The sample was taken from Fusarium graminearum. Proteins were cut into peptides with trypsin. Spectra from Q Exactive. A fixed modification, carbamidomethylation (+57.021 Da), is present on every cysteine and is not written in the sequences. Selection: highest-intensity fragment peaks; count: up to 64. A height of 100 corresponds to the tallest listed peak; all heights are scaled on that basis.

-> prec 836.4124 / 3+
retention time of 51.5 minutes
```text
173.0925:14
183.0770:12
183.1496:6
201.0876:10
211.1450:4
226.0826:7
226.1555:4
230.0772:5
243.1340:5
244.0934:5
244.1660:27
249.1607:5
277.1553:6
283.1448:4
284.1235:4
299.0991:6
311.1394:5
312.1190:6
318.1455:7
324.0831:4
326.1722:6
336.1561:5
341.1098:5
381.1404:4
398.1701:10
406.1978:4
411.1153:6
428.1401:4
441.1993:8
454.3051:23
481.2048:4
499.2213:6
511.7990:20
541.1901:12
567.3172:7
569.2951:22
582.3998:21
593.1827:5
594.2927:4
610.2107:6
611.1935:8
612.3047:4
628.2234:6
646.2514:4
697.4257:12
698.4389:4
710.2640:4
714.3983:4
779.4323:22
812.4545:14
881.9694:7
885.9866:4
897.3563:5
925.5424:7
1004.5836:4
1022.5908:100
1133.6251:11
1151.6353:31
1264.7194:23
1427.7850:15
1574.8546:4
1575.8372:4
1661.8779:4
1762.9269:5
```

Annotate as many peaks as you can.
244.1660 (y2+ +PK); 454.3051 (y4+ +PL); 582.3998 (y5+ +K); 697.4257 (y6+ +D); 812.4545 (y7+ +D); 925.5424 (y8+ +L); 1022.5908 (y9+ +P); 511.7990 (y9++); 1151.6353 (y10+ +E); 1264.7194 (y11+ +L); 1427.7850 (y12+ +Y); 714.3983 (y12++); 1574.8546 (y13+ +F); 1661.8779 (y14+ +S); 1762.9269 (y15+ +T); 881.9694 (y15++); 201.0876 (b2+ +EA); 226.1555 (y2-H2O+); 1004.5836 (y9-H2O+); 1133.6251 (y10-H2O+); 567.3172 (y10-H2O++); 183.0770 (b2-H2O+); 312.1190 (b3-H2O+); 541.1901 (b5-H2O+); 628.2234 (b6-H2O+); 173.0925 (a2+); 183.1496 (int(PL-CO)); 211.1450 (int(PL)); 226.0826 (int(EN-H2O)); 230.0772 (int(ND)); 243.1340 (int(LE)); 244.0934 (int(EN)); 249.1607 (int(YL-CO)); 277.1553 (int(YL)); 283.1448 (int(FY-CO)); 311.1394 (int(FY)); 318.1455 (int(TSF-H2O)); 326.1722 (int(PLD)); 336.1561 (int(TSF)); 398.1701 (int(SFY)); 406.1978 (int(YLE)); 441.1993 (int(PLDD)); 499.2213 (int(TSFY)); 569.2951 (int(PLDDK))

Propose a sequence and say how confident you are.
* EAENDSVTSFYLEPLDDKPLPK | 99%